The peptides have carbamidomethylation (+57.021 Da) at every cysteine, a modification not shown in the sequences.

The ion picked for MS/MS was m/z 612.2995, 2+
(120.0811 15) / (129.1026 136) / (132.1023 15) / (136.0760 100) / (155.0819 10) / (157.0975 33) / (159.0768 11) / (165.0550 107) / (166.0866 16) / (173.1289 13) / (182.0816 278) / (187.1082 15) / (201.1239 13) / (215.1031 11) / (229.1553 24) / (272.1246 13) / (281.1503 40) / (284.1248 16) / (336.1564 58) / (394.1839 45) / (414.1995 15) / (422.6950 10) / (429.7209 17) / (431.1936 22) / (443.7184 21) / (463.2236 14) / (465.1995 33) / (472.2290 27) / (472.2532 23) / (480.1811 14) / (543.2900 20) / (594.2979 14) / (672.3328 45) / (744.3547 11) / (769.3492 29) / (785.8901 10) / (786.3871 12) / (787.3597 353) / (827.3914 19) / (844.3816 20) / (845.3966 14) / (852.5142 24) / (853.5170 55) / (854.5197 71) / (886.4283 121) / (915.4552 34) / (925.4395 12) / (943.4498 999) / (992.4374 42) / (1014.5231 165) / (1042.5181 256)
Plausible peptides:
1) SRVEAEDVGVY (very strong, 99%)
Theoretical neutral mass: 1222.5830 Da
Precursor error: +1.2 ppm
Neutral mass: 1222.584 Da
Cleavage: one end was not made by the enzyme
Order not fixed by the main ion series: S1-E4
Matched peaks: 129.1026 internal-VG-CO, 136.0760 immonium Y, 157.0975 internal-VG, 182.0816 y_1, 187.1082 internal-DV-CO, 215.1031 internal-DV, 272.1246 internal-DVG, 281.1503 y_2, 394.1839 b_7 2+, 443.7184 b_8 2+, 463.2236 b_9-H2O 2+, 472.2290 b_9 2+, 472.2532 b_4, 543.2900 b_5, 672.3328 b_6, 769.3492 b_7-H2O, 787.3597 b_7, 886.4283 b_8, 915.4552 a_9, 925.4395 b_9-H2O, 943.4498 b_9, 1014.5231 a_10, 1042.5181 b_10

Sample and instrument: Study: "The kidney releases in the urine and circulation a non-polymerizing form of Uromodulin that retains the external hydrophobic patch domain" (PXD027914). Organism(s): Homo sapiens. Conditions of this sample: method: Orbitrap Fusion Lumos, chymotrypsin digest, EThcD. The proteins had been digested by chymotrypsin. MS2 fragmentation method: HCD.